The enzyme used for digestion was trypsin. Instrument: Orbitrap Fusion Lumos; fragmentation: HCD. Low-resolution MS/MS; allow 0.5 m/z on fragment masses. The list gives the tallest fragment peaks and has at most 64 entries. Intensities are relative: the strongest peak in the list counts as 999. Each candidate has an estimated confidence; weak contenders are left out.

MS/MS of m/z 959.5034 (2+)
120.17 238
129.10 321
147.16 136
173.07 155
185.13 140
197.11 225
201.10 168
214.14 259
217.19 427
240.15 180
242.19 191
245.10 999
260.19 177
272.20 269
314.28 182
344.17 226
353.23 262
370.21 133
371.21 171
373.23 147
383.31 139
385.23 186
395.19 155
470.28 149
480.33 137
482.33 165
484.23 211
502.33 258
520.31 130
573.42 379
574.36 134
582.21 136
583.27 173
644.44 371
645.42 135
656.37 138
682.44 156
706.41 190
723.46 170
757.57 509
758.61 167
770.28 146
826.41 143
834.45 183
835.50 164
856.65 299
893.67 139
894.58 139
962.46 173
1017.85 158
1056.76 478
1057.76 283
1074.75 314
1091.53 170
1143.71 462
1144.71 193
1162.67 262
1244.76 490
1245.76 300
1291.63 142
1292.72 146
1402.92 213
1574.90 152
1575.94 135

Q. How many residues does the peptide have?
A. Peptide length = 19 residues.

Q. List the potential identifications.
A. DEVGDGTTSVTVLAAELLK - 99%

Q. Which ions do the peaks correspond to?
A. {"129.10": "y_1-H2O", "147.16": "y_1", "217.19": "a_2", "242.19": "y_2-H2O", "245.10": "b_2", "260.19": "y_2", "344.17": "b_3", "373.23": "y_3 or a_4", "383.31": "b_4-H2O", "502.33": "y_4", "573.42": "y_5", "574.36": "y_5+i", "644.44": "y_6", "645.42": "y_6+i", "656.37": "b_7-H2O", "757.57": "y_7", "758.61": "y_7+i", "856.65": "y_8", "1056.76": "y_10", "1057.76": "y_10+i", "1143.71": "y_11", "1144.71": "y_11+i", "1244.76": "y_12", "1245.76": "y_12+i", "1402.92": "y_14", "1574.90": "y_16", "1575.94": "y_16+i"}

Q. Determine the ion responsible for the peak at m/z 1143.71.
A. The signal at m/z 1143.71 corresponds to y_11, namely the last 11 residues (SVTVLAAELLK), charge 1+.

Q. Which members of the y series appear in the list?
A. y1, y2, y4, y5, y6, y7, y8, y10, y11, y12, y14 and y16.

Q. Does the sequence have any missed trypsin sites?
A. None present.

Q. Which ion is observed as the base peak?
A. m/z 245.10 = b_2; the first 2 residues (DE), charge 1+.